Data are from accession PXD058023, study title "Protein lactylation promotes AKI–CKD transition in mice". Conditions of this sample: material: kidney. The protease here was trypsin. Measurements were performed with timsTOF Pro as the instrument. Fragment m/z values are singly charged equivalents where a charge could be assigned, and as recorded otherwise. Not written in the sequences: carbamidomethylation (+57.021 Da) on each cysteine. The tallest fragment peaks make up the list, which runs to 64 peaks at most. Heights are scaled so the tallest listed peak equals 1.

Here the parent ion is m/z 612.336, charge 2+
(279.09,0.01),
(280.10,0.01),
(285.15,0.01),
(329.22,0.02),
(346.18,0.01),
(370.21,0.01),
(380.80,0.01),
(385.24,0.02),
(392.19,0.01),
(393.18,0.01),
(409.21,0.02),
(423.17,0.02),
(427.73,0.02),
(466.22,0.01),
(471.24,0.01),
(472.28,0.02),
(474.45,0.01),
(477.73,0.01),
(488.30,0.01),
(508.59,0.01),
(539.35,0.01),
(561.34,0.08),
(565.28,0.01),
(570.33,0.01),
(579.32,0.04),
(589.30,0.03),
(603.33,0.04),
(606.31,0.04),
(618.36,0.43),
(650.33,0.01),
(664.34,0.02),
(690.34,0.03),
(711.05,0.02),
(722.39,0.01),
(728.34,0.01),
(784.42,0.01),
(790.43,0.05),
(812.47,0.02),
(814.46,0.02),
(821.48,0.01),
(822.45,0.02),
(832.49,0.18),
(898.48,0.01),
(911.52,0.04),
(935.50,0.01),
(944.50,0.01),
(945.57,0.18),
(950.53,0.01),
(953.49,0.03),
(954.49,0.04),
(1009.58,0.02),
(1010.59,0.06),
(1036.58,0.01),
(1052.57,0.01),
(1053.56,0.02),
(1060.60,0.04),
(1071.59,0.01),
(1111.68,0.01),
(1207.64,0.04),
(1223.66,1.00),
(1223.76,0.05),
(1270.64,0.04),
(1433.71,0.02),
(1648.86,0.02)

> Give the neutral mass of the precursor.
It is 1222.657 Da, since (m/z − 1.00728) × 2 gives that value.

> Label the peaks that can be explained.
561.34 y(5), 618.36 y(6) +G, 832.49 y(7) +K(+86.04), 945.57 y(8) +L, 1060.60 y(9) +D, 606.31 b(4), 944.50 b(8)-H2O, 603.33 prec-H2O 2+, 1223.66 prec, 385.24 int(LK(+86.04)G)

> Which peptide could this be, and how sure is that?
  YDLK(+86.04)GSLVSR (confidence 90%)